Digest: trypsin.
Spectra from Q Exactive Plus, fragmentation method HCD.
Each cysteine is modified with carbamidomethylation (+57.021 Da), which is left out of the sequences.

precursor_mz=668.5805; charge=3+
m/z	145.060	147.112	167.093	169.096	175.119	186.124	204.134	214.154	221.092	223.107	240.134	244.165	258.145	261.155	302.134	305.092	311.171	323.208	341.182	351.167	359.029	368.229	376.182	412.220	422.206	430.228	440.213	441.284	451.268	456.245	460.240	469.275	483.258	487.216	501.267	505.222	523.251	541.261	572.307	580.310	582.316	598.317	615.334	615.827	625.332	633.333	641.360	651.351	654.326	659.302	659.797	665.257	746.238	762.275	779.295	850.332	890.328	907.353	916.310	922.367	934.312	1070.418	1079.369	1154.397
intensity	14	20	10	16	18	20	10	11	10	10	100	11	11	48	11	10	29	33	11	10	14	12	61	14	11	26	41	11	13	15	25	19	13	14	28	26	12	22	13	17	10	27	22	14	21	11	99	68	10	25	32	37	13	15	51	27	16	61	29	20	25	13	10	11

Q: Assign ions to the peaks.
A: 145.06 [b2] | 147.11 [y1] | 186.12 [y2-H2O] | 204.13 [y2] | 261.16 [y3] | 305.09 [b3] | 376.18 [y4] | 487.22 [y5-H2O] | 505.22 [y5] | 665.26 [y6] | 746.24 [b7] | 762.28 [y7-NH3] | 779.30 [y7] | 850.33 [y8] | 890.33 [y9-NH3] | 907.35 [y9] | 916.31 [b9-H2O] | 934.31 [b9] | 1070.42 [y10] | 1079.37 [b10-H2O] | 1154.40 [b11]

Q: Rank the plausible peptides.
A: SGCSGHCTSYGANCEN[Deamidated]GGK (secure)